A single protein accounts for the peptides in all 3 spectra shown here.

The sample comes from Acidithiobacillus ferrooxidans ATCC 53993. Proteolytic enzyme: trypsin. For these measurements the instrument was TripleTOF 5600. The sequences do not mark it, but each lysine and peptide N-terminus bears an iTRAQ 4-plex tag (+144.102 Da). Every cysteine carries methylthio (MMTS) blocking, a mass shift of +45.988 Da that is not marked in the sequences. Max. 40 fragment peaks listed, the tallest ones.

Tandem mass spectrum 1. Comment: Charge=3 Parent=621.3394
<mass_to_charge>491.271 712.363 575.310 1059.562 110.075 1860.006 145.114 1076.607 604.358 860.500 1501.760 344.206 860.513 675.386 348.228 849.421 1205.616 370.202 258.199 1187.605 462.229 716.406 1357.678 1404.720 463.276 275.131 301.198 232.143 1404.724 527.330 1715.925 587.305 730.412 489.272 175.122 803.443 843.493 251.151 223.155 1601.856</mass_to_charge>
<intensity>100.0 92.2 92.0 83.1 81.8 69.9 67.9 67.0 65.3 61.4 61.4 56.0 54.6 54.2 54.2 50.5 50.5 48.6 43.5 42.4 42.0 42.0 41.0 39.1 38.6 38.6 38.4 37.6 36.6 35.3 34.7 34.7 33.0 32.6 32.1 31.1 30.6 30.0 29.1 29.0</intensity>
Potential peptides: {"AQFIAQPLHHITEGR": "almost certain"}
Fragment annotation:
491.27: b3
712.36: y6
575.31: y5
1059.56: y9
604.36: b4
1501.76: y13-NH3
344.21: b2
675.39: b5
849.42: y7
1187.61: y10
462.23: y4
463.28: a3
232.14: y2
175.12: y1
803.44: b6

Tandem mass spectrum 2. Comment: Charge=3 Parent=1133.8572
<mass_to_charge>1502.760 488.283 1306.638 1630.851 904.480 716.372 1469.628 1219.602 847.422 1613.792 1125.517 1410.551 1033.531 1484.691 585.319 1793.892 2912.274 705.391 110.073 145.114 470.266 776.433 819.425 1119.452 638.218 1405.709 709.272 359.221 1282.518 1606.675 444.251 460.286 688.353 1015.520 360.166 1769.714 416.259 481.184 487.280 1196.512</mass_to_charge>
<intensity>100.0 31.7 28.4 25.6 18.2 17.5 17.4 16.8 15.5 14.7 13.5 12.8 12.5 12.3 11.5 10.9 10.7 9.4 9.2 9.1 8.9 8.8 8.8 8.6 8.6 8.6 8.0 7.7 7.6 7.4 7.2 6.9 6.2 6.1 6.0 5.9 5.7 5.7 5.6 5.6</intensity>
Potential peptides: {"LTEPMMYDAASDHYQPVSWEQAFAQIAR": "almost certain"}
Fragment annotation:
1502.76: y13
488.28: b3
1306.64: y11
1630.85: y14
904.48: y8
716.37: b5
1469.63: b12
1219.60: y10
847.42: b6
1613.79: y14-NH3
1125.52: b8
1033.53: y9
1793.89: y15
2912.27: y25
705.39: y6
110.07: imm. H
470.27: b3-H2O
776.43: y7
1405.71: y12
1606.68: b13
460.29: a3
1015.52: y9-H2O
1769.71: b14
1196.51: b9

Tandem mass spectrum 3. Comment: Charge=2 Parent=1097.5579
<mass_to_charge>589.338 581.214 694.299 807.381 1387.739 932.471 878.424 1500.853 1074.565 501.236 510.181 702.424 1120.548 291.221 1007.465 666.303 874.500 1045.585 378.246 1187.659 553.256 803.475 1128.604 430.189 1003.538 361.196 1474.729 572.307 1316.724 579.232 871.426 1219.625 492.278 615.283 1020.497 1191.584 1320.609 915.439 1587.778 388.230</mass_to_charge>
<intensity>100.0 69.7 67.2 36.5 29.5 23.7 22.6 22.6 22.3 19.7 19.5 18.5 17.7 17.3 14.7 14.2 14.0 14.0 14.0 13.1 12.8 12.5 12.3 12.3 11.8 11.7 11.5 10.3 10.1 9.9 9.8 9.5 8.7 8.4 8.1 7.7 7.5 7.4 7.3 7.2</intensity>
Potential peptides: {"SECAIIAELAEATLPNSK": "almost certain"}
Fragment annotation:
589.34: y4
581.21: b4
694.30: b5
807.38: b6
1387.74: y12
878.42: b7
1500.85: y13
510.18: b3
702.42: y5
1120.55: b9
1007.47: b8
666.30: a5
874.50: y7
378.25: y2
1187.66: y10
803.48: y6
1003.54: y8
1474.73: b13-H2O
572.31: y4-NH3
1316.72: y11
1191.58: b10
1320.61: b11
1587.78: b14-H2O

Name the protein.
CbbBc protein (DN052_07920, A0A2W1K411).

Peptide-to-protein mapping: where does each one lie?
LTEPMMYDAASDHYQPVSWEQAFAQIAR (110-137), SECAIIAELAEATLPNSK (541-558), AQFIAQPLHHITEGR (613-627).

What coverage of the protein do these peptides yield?
Sequence coverage is 8% (61 of 755 residues).